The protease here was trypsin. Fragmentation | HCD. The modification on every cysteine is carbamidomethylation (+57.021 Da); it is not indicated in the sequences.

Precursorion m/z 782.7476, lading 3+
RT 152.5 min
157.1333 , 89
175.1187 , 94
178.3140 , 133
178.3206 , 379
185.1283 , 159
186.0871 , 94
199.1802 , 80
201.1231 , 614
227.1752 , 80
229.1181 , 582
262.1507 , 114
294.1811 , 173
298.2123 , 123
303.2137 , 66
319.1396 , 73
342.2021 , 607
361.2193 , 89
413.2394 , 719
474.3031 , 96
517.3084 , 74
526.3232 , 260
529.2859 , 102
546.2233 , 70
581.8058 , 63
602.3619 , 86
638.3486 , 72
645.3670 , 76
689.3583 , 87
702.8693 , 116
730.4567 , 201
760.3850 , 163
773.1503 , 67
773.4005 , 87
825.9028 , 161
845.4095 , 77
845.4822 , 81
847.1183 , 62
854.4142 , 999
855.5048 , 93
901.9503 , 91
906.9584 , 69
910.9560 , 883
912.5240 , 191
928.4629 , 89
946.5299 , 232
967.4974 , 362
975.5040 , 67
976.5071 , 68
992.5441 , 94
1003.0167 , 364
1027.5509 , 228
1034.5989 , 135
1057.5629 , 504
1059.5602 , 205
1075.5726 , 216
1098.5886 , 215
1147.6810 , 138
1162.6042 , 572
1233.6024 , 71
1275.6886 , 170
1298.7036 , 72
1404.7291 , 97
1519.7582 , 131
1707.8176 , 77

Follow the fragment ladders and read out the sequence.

Precursor neutral mass is 2345.221 Da (m/z 782.7476, charge state 3+).

y ions: C-terminus first, starting mass water plus a proton (19.018):
y1 175.1187: +156.1009 = R
y2 262.1507: +87.0320 = S
y3 361.2193: +99.0686 = V
y4 474.3031: +113.0838 = L/I
y5 602.3619: +128.0588 = Q
y6 730.4567: +128.0948 = K
y7 845.4822: +115.0255 = D
y8 946.5299: +101.0477 = T
y9 1075.5726: +129.0427 = E
y10 1162.6042: +87.0316 = S
y11 1275.6886: +113.0844 = L/I
y12 1404.7291: +129.0405 = E
y13 1519.7582: +115.0291 = D
y15 1707.8176: +188.0594 = a gap consistent with G + M
What remains between the final y ion and the whole peptide (MH+)? 638.41 = unidentified residues

b fragments, read from the N-terminus, starting with one proton (1.007):
b2 229.1181: +228.1108 = a gap consistent with D + L/I, or E + V, or M + P
b3 342.2021: +113.0840 = L/I
b4 413.2394: +71.0373 = A
b5 526.3232: +113.0838 = L/I

Given the precursor mass, the b ion at 526.3232 and the y ion at 1707.8176 break bonds that are 113.09 apart: L/I

These steps get as far as [228.1108 Da]LALL[188.0594 Da]DELSETDKQLVSR, leaving the gaps open. L = Leu or Ile.

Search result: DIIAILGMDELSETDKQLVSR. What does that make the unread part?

Gap 228.1108 -> DI (228.111)
Gap 188.0594 -> GM (188.062)
The whole peptide comes to 2345.215 Da, against 2345.221 measured.

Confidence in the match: 0.99
Matched peaks:
175.12 y1+
262.15 y2+
361.22 y3+
474.30 y4+
602.36 y5+
730.46 y6+
845.48 y7+
946.53 y8+
1075.57 y9+
1162.60 y10+
581.81 y10++
1275.69 y11+
638.35 y11++
1404.73 y12+
702.87 y12++
1519.76 y13+
760.39 y13++
825.90 y14++
1707.82 y15+
854.41 y15++
910.96 y16++
967.50 y17++
1003.02 y18++
1059.56 y19++
229.12 b2+
342.20 b3+
413.24 b4+
526.32 b5+
1057.56 y9-H2O+
529.29 y9-H2O++
845.41 y15-H2O++
901.95 y16-H2O++
201.12 a2+
157.13 int. IA-CO
185.13 int. IA
199.18 int. II-CO
227.18 int. II
298.21 int. IIA